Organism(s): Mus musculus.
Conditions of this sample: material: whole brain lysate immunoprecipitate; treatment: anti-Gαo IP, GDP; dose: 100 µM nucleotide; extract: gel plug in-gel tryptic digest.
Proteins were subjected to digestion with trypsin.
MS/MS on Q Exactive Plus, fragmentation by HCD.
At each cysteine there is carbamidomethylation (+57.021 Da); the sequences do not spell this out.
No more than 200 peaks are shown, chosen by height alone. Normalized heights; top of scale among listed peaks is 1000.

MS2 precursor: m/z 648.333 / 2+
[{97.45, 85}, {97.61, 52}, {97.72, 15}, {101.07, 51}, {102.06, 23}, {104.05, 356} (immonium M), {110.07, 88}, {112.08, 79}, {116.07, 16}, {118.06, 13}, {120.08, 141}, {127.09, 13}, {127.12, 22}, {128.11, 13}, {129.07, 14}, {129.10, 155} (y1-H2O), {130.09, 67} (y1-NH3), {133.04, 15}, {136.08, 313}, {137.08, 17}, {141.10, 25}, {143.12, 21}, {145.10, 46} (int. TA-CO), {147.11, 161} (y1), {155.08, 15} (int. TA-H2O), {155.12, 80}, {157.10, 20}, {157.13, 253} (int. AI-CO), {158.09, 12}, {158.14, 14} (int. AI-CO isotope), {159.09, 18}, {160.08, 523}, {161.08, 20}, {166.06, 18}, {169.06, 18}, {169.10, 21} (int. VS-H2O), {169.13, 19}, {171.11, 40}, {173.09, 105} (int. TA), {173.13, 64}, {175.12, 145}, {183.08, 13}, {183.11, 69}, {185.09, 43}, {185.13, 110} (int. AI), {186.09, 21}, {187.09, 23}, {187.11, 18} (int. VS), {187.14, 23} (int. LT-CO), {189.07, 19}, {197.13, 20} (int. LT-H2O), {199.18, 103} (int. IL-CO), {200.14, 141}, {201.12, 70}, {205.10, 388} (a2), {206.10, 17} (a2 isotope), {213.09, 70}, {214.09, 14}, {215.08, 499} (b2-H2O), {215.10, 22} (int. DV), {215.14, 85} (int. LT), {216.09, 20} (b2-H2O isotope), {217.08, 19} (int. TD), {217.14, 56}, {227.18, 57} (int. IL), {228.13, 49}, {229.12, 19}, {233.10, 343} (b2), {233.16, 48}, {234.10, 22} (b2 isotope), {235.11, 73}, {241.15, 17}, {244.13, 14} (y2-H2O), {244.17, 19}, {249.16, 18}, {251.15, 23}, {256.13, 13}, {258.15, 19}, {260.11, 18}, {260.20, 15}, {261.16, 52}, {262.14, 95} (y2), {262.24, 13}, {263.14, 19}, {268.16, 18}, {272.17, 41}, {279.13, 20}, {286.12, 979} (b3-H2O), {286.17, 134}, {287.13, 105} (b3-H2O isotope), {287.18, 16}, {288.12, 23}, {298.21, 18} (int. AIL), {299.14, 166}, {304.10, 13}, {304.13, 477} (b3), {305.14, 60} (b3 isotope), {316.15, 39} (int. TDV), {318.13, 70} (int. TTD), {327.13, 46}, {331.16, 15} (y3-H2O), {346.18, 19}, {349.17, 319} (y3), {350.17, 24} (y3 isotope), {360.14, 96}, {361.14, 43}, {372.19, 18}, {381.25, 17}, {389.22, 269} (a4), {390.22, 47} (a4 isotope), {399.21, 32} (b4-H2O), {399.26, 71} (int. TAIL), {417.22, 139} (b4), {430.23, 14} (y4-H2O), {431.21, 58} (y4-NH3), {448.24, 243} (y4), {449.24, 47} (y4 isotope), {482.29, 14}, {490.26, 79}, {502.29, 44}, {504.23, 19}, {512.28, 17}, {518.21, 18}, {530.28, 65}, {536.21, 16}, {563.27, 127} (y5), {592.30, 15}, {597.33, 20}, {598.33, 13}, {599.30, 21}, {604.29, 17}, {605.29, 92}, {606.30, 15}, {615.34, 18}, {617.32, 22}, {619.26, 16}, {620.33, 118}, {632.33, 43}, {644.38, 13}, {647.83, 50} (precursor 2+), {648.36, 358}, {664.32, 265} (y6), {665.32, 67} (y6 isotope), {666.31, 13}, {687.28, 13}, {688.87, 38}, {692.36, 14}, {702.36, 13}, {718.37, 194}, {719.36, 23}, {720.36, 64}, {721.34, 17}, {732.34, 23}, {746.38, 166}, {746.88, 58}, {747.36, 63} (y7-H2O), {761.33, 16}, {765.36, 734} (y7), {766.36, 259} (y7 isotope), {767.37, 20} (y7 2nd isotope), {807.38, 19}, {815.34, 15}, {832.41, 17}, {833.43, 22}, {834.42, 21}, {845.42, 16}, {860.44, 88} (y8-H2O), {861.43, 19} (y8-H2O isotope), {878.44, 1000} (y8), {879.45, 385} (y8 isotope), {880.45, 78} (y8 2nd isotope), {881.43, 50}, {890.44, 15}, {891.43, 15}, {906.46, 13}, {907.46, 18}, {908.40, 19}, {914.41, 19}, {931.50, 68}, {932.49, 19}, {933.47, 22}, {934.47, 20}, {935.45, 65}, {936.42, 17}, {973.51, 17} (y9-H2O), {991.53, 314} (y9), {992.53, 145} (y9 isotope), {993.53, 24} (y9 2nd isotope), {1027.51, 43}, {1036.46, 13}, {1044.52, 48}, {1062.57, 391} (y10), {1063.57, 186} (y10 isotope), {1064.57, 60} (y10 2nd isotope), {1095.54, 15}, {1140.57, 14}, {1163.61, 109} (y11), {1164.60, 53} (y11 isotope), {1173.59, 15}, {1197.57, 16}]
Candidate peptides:
- MTAILTTDVSDK with an M+1 precursor [probable, 90%]
Calculated mass: 1293.6486 Da | Share of listed intensity explained: 64% | Bonds covered: 11 of 11 | Order not fixed by the main ion series: none